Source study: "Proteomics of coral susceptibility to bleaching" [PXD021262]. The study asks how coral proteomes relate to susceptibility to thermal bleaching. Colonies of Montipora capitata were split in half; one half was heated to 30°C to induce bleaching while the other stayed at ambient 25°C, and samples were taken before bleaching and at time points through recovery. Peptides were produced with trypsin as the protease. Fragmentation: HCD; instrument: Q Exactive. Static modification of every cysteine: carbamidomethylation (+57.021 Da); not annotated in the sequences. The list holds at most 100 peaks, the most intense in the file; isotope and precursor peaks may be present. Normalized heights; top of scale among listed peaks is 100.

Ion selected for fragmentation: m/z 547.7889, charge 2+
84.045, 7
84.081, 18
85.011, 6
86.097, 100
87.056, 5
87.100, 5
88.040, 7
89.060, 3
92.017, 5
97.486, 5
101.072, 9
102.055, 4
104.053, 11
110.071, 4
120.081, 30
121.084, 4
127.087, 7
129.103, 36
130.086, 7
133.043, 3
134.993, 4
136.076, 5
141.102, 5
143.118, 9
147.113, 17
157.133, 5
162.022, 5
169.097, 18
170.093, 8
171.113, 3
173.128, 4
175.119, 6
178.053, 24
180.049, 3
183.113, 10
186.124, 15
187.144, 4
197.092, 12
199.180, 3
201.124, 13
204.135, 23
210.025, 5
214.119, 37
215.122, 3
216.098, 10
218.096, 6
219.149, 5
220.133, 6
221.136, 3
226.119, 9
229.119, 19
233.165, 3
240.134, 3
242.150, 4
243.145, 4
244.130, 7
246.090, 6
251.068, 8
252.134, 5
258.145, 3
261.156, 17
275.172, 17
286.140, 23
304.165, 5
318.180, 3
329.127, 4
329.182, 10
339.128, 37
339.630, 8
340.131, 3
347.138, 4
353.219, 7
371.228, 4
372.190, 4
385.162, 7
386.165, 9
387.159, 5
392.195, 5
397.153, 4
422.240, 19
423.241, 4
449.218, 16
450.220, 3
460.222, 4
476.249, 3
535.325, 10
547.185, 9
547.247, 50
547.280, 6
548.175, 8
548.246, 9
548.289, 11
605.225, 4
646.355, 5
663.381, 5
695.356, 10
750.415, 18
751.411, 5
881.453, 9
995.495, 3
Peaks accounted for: L/I immonium (86.10), b2 (214.12), y1-18 (129.10), F immonium (120.08), y2 (204.14), y4 (422.24), K-17 immonium (84.08), y7 (750.42), y1 (147.11), y3 (275.17), a2 (186.12), b2-17 (197.09), M immonium (104.05), y5 (535.33), int SQL (329.18), Q immonium (101.07), y8 (881.45), y1-17 (130.09), Q-17 immonium (84.05), y7 M+1 (751.41), N immonium (87.06), L/I immonium M+1 (87.10), y6-17 (646.36), y6 (663.38), y4 M+1 (423.24), int MSQ-18 (329.13), int MSQ (347.14), int MSQL (460.22), F immonium M+1 (121.08), b2 M+1 (215.12), y9 (995.50), int SQLF (476.25), y3-17 (258.15)
Call: VNMSQLFAGK
Confidence: 0.99
Error: +3.9 ppm
Explained intensity: 46%
Bond coverage: 9 of 9
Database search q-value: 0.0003
Neutral mass: 1093.563 Da
Order not fixed by the main ion series: none